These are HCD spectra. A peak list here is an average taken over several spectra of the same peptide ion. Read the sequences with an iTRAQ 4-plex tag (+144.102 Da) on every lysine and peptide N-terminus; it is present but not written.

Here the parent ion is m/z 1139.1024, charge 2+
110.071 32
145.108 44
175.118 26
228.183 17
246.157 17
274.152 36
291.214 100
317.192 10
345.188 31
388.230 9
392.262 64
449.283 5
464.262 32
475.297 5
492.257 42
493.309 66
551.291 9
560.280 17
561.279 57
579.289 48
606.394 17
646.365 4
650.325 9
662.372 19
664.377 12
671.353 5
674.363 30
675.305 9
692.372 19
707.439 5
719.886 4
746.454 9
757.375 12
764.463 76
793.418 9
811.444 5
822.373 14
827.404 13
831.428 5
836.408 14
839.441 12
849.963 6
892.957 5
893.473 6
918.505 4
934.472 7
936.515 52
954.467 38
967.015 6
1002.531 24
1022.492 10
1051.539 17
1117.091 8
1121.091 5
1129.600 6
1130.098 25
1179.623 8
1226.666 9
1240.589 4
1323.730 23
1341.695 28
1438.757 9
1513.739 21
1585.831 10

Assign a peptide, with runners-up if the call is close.
  EAFSLFDKDGDGTITTK [0.99]

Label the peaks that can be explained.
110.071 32 ?
145.108 44 tag ion
175.118 26 ?
228.183 17 ?
246.157 17 a(1)
274.152 36 b(1)
291.214 100 y(1)
317.192 10 a(2)
345.188 31 b(2)
388.230 9 internal DK
392.262 64 y(2)
449.283 5 ?
464.262 32 a(3)
475.297 5 y(3)-H2O
492.257 42 b(3)
493.309 66 y(3)
551.291 9 a(4)
560.280 17 internal DKDG
561.279 57 b(4)-H2O
579.289 48 b(4)
606.394 17 y(4)
646.365 4 ?
650.325 9 internal FDKD
662.372 19 y(10)++
664.377 12 a(5)
671.353 5 b(9)++
674.363 30 b(5)-H2O
675.305 9 ?
692.372 19 b(5)
707.439 5 y(5)
719.886 4 y(11)++
746.454 9 y(6)-H2O
757.375 12 b(11)++
764.463 76 y(6)
793.418 9 y(12)++
811.444 5 a(6)
822.373 14 ?
827.404 13 b(13)-H2O++
831.428 5 ?
836.408 14 b(13)++
839.441 12 b(6)
849.963 6 y(13)++
892.957 5 b(14)++
893.473 6 y(14)++
918.505 4 y(8)-H2O
934.472 7 b(15)-H2O++
936.515 52 y(8)
954.467 38 b(7)
967.015 6 y(15)++
1002.531 24 y(16)++
1022.492 10 ?
1051.539 17 y(9)
1117.091 8 ?
1121.091 5 ?
1129.600 6 ?
1130.098 25 precursor-H2O++
1179.623 8 ?
1226.666 9 b(8)
1240.589 4 ?
1323.730 23 y(10)
1341.695 28 b(9)
1438.757 9 y(11)
1513.739 21 b(11)
1585.831 10 y(12)

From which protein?
Calmodulin (CAM, P62203), residues 15 to 31.

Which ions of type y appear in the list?
y1, y2, y3, y4, y5, y6, y8, y9, y10, y11, y12, y13, y14, y15 and y16.

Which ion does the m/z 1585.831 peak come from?
m/z 1585.831 is identified as y(12), representing the last 12 residues (FDKDGDGTITTK), charge 1+.